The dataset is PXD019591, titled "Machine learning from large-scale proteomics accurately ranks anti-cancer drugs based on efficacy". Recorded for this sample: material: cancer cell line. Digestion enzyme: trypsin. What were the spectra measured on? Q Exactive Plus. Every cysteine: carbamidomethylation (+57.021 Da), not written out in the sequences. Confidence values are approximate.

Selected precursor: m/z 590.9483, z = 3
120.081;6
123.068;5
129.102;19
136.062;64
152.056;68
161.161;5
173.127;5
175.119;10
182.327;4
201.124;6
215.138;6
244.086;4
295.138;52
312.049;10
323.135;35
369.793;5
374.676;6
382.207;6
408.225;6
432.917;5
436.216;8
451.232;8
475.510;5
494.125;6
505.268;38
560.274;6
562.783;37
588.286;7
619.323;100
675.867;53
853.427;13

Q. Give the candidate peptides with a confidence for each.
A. (pyro)-QAS(ph)ALIDRPAPHFER (99%)

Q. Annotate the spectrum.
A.
ion	m/z
imm F	120.08
y1	175.12
b4-H3PO4	323.14
b5-H3PO4	436.22
y3	451.23
y8(2+)	505.27
y9(2+)	562.78
y4	588.29
y10(2+)	619.32
y11(2+)	675.87
y7	853.43

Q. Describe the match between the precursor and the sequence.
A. The computed m/z is 590.9490; the error is therefore -1.1 ppm.

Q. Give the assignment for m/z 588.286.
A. The annotation at m/z 588.286 is y4, which stands for the last 4 residues (HFER), charge 1+.